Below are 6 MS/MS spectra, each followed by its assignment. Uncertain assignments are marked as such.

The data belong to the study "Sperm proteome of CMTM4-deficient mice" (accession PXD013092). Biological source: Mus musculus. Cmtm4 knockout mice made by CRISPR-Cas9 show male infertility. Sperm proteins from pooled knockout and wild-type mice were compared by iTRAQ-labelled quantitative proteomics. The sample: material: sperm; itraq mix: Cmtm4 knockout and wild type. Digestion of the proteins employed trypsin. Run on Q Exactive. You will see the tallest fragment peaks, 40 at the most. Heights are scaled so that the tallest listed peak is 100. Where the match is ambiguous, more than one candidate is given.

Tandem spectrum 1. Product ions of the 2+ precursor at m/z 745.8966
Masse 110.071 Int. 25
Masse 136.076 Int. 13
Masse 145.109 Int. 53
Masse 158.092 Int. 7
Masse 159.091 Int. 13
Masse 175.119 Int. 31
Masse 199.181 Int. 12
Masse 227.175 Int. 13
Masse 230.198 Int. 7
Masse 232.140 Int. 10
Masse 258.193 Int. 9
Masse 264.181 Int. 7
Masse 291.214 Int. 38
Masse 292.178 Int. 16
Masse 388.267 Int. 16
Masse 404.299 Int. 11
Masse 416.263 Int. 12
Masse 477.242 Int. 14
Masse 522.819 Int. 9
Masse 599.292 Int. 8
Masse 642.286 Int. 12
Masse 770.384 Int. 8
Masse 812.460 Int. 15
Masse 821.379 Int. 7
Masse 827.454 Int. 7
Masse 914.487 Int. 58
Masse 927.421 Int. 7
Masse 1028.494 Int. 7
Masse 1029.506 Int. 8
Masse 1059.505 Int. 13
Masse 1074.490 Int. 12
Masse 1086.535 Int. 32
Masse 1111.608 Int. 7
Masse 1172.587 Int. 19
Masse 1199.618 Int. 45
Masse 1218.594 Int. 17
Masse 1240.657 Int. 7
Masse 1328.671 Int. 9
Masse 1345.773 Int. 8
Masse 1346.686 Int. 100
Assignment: (itraq4)-FLGDSAAGMAIK(itraq4) and a sodium ion in place of a proton (+21.982 Da), position not fixed by the fragments [highly likely, 90%]
Taxon: Mus musculus
Fragment assignments: 145.109 cleaved tag | 1199.618 y11 | 291.214 y1 | 1086.535 y10 | 292.178 b1 | 404.299 y2 | 599.292 b4 | 1029.506 y9 | 264.181 a1

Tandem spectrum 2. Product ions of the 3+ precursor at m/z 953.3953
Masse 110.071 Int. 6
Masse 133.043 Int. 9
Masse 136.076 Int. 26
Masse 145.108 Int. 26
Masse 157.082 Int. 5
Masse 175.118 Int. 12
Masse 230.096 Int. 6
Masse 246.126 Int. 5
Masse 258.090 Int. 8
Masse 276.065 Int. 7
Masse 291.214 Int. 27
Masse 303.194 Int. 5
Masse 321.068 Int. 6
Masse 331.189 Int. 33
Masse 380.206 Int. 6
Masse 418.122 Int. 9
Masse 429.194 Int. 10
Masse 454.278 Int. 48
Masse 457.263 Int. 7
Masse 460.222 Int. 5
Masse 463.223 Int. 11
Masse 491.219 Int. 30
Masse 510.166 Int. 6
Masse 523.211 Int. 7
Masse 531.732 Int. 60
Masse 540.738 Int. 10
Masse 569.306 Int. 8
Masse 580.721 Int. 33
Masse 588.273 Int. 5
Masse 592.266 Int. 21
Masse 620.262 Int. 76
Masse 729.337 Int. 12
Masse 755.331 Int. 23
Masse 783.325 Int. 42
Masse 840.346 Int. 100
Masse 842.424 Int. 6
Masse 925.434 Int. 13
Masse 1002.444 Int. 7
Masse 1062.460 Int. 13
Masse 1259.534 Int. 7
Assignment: (itraq4)-SRS(ph)C(cam)GLC(cam)DLYYPC(cam)C(cam)LC(cam)DYK(itraq4) [about even, 60%] / (itraq4)-S(ph)RSC(cam)GLC(cam)DLYYPC(cam)C(cam)LC(cam)DYK(itraq4) [less likely, 35%]
Too few site-determining ions to place the modification firmly.
Taxon: Mus musculus
Fragment assignments (first sequence): 840.346 b12-17(2+) | 531.732 b8-98(2+) | 454.278 y2 | 580.721 b8(2+) | 291.214 y1 | 136.076 Y immonium | 145.108 cleaved tag | 1062.460 b8-98 | 729.337 y4 | 133.043 C(cam) immonium | 418.122 PC(cam)C(cam) internal | 569.306 y3 | 258.090 PC(cam) internal | 1259.534 y8 | 1002.444 y6 | 457.263 b3-98 | 276.065 C(cam)D internal | 523.211 b7(2+) | 321.068 C(cam)C(cam) internal | 230.096 PC(cam)-28 internal | 842.424 y5 | 588.273 b9-98(2+)

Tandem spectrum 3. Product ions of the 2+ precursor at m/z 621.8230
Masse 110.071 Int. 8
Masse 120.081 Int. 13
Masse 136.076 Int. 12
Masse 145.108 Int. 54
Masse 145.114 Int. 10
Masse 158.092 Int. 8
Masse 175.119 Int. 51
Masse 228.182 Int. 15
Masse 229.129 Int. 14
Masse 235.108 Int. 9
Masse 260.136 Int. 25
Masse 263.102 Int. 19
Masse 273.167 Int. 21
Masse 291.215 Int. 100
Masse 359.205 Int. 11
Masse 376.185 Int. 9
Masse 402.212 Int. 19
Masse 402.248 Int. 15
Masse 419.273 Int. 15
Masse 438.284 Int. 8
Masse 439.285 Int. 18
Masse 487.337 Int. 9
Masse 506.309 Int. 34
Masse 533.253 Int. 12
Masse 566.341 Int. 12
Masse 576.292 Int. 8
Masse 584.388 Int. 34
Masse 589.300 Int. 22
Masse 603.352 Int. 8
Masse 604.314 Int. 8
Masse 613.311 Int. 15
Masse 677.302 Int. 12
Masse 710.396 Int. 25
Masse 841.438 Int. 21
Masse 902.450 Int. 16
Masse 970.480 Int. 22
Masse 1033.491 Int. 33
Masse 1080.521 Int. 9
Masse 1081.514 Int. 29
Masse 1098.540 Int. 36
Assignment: (itraq4)-QEMSGFQK(itraq4) [almost certain, 99%]
Calculated mass: 1241.6318 Da; Share of listed intensity explained: 44%; Bond coverage: 6 of 7; Taxon: Mus musculus
Fragment assignments: 291.215 y1 | 145.108 cleaved tag | 710.396 y5 | 970.480 y7 | 273.167 b1 | 841.438 y6 | 402.212 b2 | 613.311 precursor-17(2+) | 402.248 y2-17 | 419.273 y2 | 120.081 F immonium | 566.341 y3 | 677.302 b5 | 533.253 b3

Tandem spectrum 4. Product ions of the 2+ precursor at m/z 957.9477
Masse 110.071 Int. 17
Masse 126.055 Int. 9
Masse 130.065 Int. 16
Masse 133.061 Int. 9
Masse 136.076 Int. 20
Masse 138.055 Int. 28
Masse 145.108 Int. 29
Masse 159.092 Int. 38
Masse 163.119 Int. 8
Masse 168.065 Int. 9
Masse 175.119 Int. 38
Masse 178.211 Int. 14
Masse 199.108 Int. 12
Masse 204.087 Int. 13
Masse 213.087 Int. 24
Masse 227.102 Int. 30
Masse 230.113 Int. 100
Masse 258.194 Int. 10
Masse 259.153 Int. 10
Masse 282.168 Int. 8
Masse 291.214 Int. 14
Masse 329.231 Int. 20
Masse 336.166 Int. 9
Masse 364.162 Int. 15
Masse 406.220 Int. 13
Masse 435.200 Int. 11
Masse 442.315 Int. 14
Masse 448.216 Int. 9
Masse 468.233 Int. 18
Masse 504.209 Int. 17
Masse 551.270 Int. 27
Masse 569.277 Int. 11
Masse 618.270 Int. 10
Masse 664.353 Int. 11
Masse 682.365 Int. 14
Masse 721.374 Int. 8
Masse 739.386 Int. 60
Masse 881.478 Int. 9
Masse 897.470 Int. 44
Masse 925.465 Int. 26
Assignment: (itraq4)-HGETLGWPEYNWAPN [almost certain, 99%]
Calculated mass: 1913.8818 Da; Share of listed intensity explained: 65%; Bond coverage: 8 of 14; Taxon: Mus musculus
Fragment assignments: 230.113 y2 | 739.386 b6 | 897.470 a7 | 159.092 W immonium | 227.102 PE internal | 145.108 cleaved tag | 551.270 b4-18 | 925.465 b7 | 213.087 y2-17 | 136.076 Y immonium | 468.233 b3 | 504.209 PEYN internal | 110.071 H immonium | 682.365 b5 | 199.108 PE-28 internal | 569.277 b4 | 664.353 b5-18 | 133.061 y1 | 282.168 b1 | 721.374 b6-18

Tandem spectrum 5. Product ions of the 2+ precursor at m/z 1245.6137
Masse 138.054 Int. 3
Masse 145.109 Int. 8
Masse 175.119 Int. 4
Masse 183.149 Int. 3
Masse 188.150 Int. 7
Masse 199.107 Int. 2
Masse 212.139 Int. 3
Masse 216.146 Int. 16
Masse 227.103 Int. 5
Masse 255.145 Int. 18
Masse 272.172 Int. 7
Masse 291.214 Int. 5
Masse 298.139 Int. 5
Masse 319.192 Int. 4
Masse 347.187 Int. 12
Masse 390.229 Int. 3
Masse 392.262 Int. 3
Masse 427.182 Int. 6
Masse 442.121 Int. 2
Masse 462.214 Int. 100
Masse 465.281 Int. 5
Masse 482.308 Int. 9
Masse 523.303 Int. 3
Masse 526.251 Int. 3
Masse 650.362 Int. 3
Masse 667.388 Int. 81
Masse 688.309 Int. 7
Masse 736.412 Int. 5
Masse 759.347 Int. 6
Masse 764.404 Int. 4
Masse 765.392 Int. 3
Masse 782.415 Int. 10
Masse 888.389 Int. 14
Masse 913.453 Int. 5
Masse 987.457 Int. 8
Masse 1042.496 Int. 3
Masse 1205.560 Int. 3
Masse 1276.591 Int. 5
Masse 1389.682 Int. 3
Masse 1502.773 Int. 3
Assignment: (itraq4)-AMDPEAEVLLAYEMN(deam)GQPLPR picked at isotope +1 [highly likely, 90%]
Calculated mass: 2488.2100 Da; Share of listed intensity explained: 92%; Bond coverage: 17 of 20; Taxon: Mus musculus
Fragment assignments: 462.214 b3 | 667.388 y6 | 255.145 y2-17 | 216.146 b1 | 888.389 b7 | 347.187 b2 | 782.415 y7 | 482.308 y4 | 987.457 b8 | 145.109 cleaved tag | 188.150 a1 | 688.309 b5 | 272.172 y2 | 759.347 b6 | 427.182 PEAE internal | 465.281 y4-17 | 298.139 PEA internal | 1276.591 y11 | 227.103 PE internal | 913.453 y8 | 175.119 y1 | 319.192 a2 | 1042.496 y9 | 1205.560 y10 | 1502.773 y13 | 650.362 y6-17 | 1389.682 y12 | 765.392 y7-17 | 526.251 PEAEV internal | 199.107 PE-28 internal

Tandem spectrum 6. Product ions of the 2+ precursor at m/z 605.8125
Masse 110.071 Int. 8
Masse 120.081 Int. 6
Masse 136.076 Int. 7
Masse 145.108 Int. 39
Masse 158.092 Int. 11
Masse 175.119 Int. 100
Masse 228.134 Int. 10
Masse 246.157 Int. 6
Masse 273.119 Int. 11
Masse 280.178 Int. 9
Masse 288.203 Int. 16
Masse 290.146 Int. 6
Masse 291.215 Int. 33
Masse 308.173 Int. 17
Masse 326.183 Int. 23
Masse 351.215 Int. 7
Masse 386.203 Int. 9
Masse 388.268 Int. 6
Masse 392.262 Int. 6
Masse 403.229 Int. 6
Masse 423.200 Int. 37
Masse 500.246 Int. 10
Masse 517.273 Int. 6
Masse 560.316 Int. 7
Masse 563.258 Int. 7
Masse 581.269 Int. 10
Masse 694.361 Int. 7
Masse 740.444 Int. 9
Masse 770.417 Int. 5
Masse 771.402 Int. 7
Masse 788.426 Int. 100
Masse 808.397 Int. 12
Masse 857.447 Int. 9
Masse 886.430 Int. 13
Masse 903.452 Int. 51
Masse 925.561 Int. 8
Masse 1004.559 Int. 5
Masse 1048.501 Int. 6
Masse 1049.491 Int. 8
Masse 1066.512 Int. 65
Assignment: (itraq4)-YN(deam)GTLNLDR [almost certain, 99%]
Calculated mass: 1209.6112 Da; Share of listed intensity explained: 67%; Bond coverage: 7 of 8; Taxon: Mus musculus
Fragment assignments: 175.119 y1 | 788.426 y7 | 903.452 y8 | 145.108 cleaved tag | 423.200 b2 | 308.173 b1 | 886.430 y8-17 | 808.397 b6 | 158.092 y1-17 | 273.119 y2-17 | 581.269 b4 | 228.134 LN internal | 500.246 y4-17 | 386.203 y3-17 | 280.178 a1 | 563.258 b4-18 | 136.076 Y immonium | 771.402 y7-17 | 403.229 y3 | 290.146 y2 | 517.273 y4 | 770.417 y7-18